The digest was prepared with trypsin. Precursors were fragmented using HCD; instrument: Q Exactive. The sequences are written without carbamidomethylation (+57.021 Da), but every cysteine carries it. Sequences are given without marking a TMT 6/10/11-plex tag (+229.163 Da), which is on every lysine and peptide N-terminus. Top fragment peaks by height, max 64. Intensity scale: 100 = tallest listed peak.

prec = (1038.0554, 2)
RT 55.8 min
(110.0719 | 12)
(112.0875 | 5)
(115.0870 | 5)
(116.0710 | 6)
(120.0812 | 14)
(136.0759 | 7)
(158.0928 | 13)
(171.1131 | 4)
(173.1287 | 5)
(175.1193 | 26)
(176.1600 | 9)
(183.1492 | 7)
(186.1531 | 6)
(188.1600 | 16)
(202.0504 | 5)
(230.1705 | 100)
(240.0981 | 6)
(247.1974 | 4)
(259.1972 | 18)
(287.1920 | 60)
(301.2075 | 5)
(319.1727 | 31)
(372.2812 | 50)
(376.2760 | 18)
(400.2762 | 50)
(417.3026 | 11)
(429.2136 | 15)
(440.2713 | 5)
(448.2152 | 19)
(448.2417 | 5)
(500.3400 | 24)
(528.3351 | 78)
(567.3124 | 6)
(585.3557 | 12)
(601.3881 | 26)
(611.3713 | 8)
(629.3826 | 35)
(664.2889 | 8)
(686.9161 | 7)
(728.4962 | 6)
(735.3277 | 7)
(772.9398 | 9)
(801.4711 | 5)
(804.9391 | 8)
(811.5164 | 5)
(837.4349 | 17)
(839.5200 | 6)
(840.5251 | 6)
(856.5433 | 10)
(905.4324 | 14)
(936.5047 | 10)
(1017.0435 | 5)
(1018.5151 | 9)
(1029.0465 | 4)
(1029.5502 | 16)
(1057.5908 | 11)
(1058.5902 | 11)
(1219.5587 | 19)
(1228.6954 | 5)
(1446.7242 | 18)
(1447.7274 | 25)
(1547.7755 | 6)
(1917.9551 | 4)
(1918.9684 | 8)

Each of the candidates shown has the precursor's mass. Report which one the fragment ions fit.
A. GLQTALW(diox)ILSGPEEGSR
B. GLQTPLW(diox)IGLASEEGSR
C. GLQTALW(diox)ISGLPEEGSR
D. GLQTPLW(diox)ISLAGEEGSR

B
Matched b and y ions by option: 9 for A, 15 for B, 9 for C and 13 for D.

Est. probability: 90%
Peak annotations: imm R-NH3 112.0875; y1-NH3 158.0928; int(IG) 171.1131; y1 175.1193; cleaved tag 230.1705; a1 259.1972; b1 287.1920; y3 319.1727; a2 372.2812; b2 400.2762; int(PLW(diox)) 429.2136; y4 448.2152; a3 500.3400; b3 528.3351; a4 601.3881; b4-H2O 611.3713; b4 629.3826; y6 664.2889; y7 735.3277; b6 839.5200; b6+i 840.5251; y9 905.4324; y10 1018.5151; parent-H2O²⁺ 1029.0465; b7 1057.5908; b7+i 1058.5902; y11-NH3 1219.5587; y13 1446.7242; y13+i 1447.7274; y14 1547.7755